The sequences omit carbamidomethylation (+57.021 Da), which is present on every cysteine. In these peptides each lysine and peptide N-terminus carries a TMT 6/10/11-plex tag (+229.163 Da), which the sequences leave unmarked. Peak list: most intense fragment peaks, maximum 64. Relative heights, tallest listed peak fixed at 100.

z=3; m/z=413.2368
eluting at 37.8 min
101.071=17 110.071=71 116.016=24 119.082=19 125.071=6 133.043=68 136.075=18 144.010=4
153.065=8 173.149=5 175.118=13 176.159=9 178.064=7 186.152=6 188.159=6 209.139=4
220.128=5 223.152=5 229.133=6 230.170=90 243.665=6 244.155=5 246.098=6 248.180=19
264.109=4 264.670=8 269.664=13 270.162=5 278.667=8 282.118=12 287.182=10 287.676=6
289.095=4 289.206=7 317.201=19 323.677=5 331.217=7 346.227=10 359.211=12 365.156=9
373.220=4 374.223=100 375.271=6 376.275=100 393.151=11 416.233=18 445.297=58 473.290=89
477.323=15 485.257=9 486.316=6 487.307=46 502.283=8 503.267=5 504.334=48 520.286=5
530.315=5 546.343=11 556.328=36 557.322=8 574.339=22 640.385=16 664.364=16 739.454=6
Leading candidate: SGVTCQK
Reliability: 99%
Bond coverage: 6 of 6
Neutral mass: 1236.689 Da
Order not fixed by the main ion series: none
Fragment matches: b2 374.22, y1 376.28, tag ion 230.17, b3 473.29, imm(C(cam)) 133.04, a3 445.30, y2 504.33, y2-17 487.31, b4-18 556.33, b4 574.34, b1 317.20, imm(Q) 101.07, y3 664.36, a4 546.34, a2 346.23, a1 289.21, y2-17^2+ 244.16, int(CQ) 289.10

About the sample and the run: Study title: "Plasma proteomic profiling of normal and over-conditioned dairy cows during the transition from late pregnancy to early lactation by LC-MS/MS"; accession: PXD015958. This sample is of Bos taurus origin. The sample was digested using trypsin. MS/MS acquired on Q Exactive Plus.